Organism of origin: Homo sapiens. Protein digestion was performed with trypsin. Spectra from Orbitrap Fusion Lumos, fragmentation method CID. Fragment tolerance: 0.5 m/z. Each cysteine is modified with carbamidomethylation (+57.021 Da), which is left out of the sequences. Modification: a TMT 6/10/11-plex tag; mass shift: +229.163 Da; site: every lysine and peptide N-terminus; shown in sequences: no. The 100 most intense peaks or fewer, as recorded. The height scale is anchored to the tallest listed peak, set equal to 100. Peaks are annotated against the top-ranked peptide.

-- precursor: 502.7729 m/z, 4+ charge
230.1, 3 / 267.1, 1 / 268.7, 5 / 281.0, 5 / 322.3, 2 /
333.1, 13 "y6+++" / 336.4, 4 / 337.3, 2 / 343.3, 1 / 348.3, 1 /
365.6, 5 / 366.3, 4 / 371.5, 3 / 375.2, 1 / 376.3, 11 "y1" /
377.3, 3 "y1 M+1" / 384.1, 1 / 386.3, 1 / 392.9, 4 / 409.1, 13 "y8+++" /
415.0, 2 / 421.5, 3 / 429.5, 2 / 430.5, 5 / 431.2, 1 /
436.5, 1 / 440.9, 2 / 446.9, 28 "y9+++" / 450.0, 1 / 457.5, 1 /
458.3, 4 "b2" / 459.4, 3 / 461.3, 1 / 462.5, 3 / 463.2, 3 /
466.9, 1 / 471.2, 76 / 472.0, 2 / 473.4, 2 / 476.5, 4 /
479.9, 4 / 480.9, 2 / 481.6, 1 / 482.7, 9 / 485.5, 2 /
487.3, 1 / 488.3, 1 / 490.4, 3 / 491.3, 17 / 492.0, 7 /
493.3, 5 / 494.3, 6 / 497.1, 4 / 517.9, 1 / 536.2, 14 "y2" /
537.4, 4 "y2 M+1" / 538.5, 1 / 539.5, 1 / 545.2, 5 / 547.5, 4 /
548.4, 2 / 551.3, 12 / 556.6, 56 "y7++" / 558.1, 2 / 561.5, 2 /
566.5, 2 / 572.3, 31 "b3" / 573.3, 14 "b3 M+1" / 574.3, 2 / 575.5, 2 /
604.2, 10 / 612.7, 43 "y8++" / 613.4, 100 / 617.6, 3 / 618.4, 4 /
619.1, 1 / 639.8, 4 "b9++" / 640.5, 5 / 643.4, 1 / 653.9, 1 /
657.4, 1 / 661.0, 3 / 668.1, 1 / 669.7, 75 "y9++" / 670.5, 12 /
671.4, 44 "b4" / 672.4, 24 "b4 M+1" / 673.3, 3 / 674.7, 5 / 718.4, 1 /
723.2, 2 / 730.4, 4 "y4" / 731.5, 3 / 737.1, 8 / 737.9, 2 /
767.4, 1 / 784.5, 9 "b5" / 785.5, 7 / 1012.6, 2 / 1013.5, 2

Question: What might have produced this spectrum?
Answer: LDNVLLDHEGHCK
ID confidence: high
Alternative assignments: none

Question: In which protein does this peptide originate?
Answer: Protein kinase C eta type (PRKCH, P24723), residues 482 to 494.

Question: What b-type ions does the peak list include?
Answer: b2, b3, b4, b5 and b9.

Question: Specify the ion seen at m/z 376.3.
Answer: You are looking at y1 at m/z 376.3, which corresponds to the last residue (K), charge 1+.

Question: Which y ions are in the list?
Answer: y1, y2, y4, y6, y7, y8 and y9.